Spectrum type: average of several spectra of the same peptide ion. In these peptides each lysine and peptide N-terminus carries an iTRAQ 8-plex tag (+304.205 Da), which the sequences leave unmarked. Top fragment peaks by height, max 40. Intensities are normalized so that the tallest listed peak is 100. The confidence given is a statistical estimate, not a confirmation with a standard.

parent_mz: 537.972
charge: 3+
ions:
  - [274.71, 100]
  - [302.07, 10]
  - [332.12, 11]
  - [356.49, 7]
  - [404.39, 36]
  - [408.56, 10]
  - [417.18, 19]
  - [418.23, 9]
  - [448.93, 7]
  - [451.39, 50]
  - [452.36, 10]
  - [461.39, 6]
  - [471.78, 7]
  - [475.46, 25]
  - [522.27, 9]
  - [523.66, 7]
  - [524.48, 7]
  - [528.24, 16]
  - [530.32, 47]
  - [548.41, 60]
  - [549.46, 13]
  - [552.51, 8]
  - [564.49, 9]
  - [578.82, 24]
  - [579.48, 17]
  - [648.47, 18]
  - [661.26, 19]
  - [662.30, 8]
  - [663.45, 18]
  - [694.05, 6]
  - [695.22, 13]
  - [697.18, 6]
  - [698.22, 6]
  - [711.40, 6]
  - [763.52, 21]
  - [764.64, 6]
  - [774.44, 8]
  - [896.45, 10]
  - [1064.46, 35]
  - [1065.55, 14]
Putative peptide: VMLDWDPK
Certainty: 0.99
Modified residues: only the fixed ones; Formula: C60[13C]14H118N16[15N]2O19S; Backbone bonds with an ion: 6 of 7; Source protein: Small ribosomal subunit protein uS3y (RPS3B, Q9M339); Position in protein: 188-195; Species: Arabidopsis thaliana; Stretches of unproven order: M2-L3
Assigned peaks: 274.71: y2++; 404.39: b1; 451.39: y1; 452.36: y1 iso1; 475.46: b5++; 530.32: y2-H2O or y6-H2O++; 548.41: y2; 549.46: y2 iso1; 648.47: b3; 663.45: y3; 763.52: b4; 764.64: b4 iso1; 1064.46: b6; 1065.55: b6 iso1

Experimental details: Derived from Arabidopsis thaliana. MS2 fragmentation method: CID. The fragment scans are low resolution (about ±0.5 m/z).